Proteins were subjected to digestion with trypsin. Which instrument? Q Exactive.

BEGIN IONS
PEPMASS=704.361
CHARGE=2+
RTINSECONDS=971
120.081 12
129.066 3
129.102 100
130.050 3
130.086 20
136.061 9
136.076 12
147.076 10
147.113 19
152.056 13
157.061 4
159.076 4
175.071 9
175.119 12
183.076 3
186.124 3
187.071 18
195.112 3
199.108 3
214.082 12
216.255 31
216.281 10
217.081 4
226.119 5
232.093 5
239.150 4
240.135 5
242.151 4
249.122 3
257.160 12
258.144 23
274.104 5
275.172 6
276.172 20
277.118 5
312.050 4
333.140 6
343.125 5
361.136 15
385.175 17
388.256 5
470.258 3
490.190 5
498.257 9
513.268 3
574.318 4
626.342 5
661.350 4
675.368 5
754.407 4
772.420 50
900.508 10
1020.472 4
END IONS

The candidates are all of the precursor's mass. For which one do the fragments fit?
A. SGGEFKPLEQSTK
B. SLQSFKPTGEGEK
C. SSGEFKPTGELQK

C, which is SSGEFKPTGELQK. The matched b and y ions number 1 for A, 1 for B and 11 for C.

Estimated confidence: near certain
Peaks accounted for: 120.081 imm F, 129.102 y1-H2O, 130.086 y1-NH3, 147.076 a2, 147.113 y1, 157.061 b2-H2O, 175.071 b2, 214.082 b3-H2O, 232.093 b3, 257.160 y2-H2O, 258.144 y2-NH3, 274.104 int(SGE), 275.172 y2, 333.140 a4, 343.125 b4-H2O, 361.136 b4, 385.175 int(PTGE), 388.256 y3, 490.190 b5-H2O, 498.257 int(PTGEL), 574.318 y5, 675.368 y6, 754.407 y7-H2O, 772.420 y7, 900.508 y8, 1020.472 b10